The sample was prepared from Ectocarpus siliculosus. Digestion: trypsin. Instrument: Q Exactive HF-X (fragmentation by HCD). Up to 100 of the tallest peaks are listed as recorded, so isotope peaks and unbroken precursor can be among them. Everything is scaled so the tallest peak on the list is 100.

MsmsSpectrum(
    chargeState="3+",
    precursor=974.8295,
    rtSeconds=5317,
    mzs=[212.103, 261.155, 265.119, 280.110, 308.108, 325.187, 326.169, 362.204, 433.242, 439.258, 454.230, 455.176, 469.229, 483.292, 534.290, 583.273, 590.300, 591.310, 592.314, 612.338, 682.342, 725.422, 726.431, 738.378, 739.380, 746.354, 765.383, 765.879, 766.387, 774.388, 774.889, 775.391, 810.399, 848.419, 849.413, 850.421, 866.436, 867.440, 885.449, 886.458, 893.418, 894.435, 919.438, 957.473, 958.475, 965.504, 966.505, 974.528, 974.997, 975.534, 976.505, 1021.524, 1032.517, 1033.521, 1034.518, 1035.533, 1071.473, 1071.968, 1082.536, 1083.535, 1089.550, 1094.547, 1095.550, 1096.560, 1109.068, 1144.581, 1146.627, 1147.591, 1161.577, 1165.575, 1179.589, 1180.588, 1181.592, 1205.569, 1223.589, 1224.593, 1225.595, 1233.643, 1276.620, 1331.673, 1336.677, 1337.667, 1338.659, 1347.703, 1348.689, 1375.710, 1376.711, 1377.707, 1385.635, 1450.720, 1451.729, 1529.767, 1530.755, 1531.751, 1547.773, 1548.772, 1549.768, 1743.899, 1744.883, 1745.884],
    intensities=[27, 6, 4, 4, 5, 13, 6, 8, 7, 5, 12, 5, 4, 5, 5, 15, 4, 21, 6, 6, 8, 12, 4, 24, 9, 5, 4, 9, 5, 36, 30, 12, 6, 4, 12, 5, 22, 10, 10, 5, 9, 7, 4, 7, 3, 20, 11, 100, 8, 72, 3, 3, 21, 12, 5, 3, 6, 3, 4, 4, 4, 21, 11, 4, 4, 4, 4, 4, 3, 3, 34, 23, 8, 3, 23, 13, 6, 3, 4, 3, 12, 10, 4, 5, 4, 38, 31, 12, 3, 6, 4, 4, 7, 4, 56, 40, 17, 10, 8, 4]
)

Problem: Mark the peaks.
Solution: y2 +NK 261.155, y3 +T 362.204, y4 +A 433.242, y5 +T 534.290, y6 +G 591.310, y7 +F 738.378, y8 +Q 866.436, y9 +V 965.504, y10 +E 1094.547, y11 +E 1223.589, y12 +L 1336.677, y13 +N 1450.720, y14 +P 1547.773, y14²⁺ 774.388, y16 +PV 1743.899, b5 483.292, b6 +E 612.338, b7 +I 725.422, b8 +C[Carbamidomethyl] 885.449, b9 +F 1032.517, b10 +F 1179.589, b10²⁺ 590.300, b12 +PV 1375.710, b24²⁺ 1331.673, y8-H2O 848.419, y8-NH3 849.413, y11-H2O 1205.569, y14-H2O 1529.767, y14-NH3 1530.755, y14-H2O²⁺ 765.383, y14-NH3²⁺ 765.879, b10-H2O 1161.577, PN internal 212.103, C[Carbamidomethyl]F-CO internal 280.110, C[Carbamidomethyl]F internal 308.108, PNL internal 325.187, PVE internal 326.169, PVEI internal 439.258, PNLE internal 454.230, C[Carbamidomethyl]FF internal 455.176, PNLEE internal 583.273, PNLEEV internal 682.342, PVEIC[Carbamidomethyl]F internal 746.354, y6 M+1 592.314, b7 M+1 726.431, y7 M+1 739.380, y14-NH3²⁺ M+1 766.387, y14²⁺ M+1 774.889, y14²⁺ M+2 775.391, y8-NH3 M+1 850.421, y8 M+1 867.440, b8 M+1 886.458, y9 M+1 966.505, b9 M+1 1033.521, b9 M+2 1034.518, y10 M+1 1095.550, y10 M+2 1096.560, b10 M+1 1180.588, b10 M+2 1181.592, y11 M+1 1224.593, y11 M+2 1225.595, b12 M+1 1376.711, b12 M+2 1377.707, y13 M+1 1451.729, y14-NH3 M+1 1531.751, y14 M+1 1548.772, y14 M+2 1549.768

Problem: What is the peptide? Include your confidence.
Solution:
- TGKPVEIC[Carbamidomethyl]FFPVPNLEEVQFGTATNK: 99%